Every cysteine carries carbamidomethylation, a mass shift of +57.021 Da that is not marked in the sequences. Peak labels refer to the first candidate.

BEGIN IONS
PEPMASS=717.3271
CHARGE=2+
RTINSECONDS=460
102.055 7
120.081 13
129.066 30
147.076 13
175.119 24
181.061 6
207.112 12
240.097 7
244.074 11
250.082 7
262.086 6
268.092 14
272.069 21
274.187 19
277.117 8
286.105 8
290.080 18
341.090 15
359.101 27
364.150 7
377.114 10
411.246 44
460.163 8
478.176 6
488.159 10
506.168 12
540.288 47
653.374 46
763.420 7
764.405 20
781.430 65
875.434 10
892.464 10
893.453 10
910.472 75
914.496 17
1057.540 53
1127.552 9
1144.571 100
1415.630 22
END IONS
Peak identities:
mz,ion
175.12,y1+ +R
274.19,y2+ +V
411.25,y3+ +H
540.29,y4+ +E
653.37,y5+ +L
781.43,y6+ +Q
910.47,y7+ +E
1057.54,y8+ +F
1144.57,y9+ +S
290.08,b2+ +EC
377.11,b3+ +S
763.42,y6-H2O+
764.41,y6-NH3+
892.46,y7-H2O+
893.45,y7-NH3+
1127.55,y9-NH3+
272.07,b2-H2O+
359.10,b3-H2O+
506.17,b4-H2O+
102.06,a1+
262.09,a2+
277.12,int. FE
364.15,int. SFE
120.08,imm(F)
Top candidate: ECSFEQLEHVR (0.99)
PTMs: only the fixed ones
Intensity explained: 77%
Cleavages seen: 9 of 10
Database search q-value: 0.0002
Order not fixed by the main ion series: E1-C2

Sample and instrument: enzyme=trypsin. MS/MS acquired on Orbitrap Fusion Lumos.